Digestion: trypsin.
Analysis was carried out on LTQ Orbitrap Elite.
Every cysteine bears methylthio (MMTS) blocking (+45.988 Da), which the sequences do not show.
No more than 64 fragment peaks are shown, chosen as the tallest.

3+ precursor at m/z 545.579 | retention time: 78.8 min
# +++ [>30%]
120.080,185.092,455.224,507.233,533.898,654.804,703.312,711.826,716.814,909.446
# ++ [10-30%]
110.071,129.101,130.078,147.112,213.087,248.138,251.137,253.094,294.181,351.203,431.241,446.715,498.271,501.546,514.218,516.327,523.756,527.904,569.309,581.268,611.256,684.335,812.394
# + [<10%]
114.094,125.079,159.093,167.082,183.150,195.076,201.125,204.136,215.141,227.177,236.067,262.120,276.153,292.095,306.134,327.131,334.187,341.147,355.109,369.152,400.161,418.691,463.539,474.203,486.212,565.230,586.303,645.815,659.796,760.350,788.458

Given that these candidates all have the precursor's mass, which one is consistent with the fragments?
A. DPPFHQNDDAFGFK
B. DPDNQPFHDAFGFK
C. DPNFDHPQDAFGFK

C. Matches (b and y ions) = 10 for A, 9 for B and 17 for C.

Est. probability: 0.99
Identified fragments:
  110.071 imm. H
  120.080 imm. F
  129.101 y1-H2O
  147.112 y1
  185.092 a2
  195.076 b2-H2O
  213.087 b2
  253.094 int(DH)
  262.120 int(NF)
  294.181 y2
  327.131 b3
  341.147 int(PQD)
  351.203 y3
  400.161 int(FDH)
  446.715 y8-NH3++
  455.224 y8++
  474.203 b4
  498.271 y4
  507.233 y13+++
  523.756 y9++
  569.309 y5
  581.268 y10++
  611.256 int(PNFDH)
  654.804 y11++
  684.335 y6
  703.312 y12-NH3++
  711.826 y12++
  760.350 y13++
  812.394 y7
  909.446 y8